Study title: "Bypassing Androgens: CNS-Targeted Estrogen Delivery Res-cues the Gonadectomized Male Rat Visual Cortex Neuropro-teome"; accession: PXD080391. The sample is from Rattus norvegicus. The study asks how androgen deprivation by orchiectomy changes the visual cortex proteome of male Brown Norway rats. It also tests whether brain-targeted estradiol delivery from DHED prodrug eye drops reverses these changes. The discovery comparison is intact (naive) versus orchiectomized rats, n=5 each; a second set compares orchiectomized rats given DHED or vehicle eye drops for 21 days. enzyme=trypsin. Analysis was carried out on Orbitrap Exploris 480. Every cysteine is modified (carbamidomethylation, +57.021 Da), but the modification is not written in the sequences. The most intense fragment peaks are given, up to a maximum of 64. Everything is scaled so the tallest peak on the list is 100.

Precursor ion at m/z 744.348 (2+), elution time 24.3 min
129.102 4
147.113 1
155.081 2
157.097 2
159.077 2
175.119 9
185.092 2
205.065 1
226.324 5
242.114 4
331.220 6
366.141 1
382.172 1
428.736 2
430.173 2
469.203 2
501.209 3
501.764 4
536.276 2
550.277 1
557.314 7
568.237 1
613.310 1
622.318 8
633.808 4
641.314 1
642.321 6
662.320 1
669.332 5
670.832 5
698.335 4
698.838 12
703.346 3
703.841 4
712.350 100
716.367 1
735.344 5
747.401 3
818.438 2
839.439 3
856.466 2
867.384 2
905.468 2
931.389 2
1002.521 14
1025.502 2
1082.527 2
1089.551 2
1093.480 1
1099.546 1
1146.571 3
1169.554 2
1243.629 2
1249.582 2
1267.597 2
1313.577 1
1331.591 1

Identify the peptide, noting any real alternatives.
* M(+15.99)GPSGGEGIEPERR | near certain

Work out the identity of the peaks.
175.119 [y1], 205.065 [b2], 242.114 [internal GPS], 331.220 [y2], 382.172 [b5-CH4SO], 428.736 [y7++], 550.277 [y10++], 557.314 [y4], 568.237 [b7-CH4SO], 633.808 [y12-NH3++], 642.321 [y12++], 662.320 [y13-NH3++], 669.332 [y5-NH3], 670.832 [y13++], 712.350 [prec-CH4SO++], 735.344 [prec-H2O++], 839.439 [y7-NH3], 856.466 [y7], 867.384 [b10-CH4SO], 931.389 [b10], 1025.502 [y9-NH3], 1082.527 [y10-NH3], 1093.480 [b12-CH4SO], 1099.546 [y10], 1169.554 [y11-NH3], 1249.582 [b13-CH4SO], 1313.577 [b13]
Probably mixed in: TGSPGSPSAGGVQSTAK (2+, m/z 744.87): 147.113 [y1], 159.077 [b2], 747.401 [y8], 818.438 [y9], 905.468 [y10], 1002.521 [y11], 1089.551 [y12], 1146.571 [y13], 1243.629 [y14]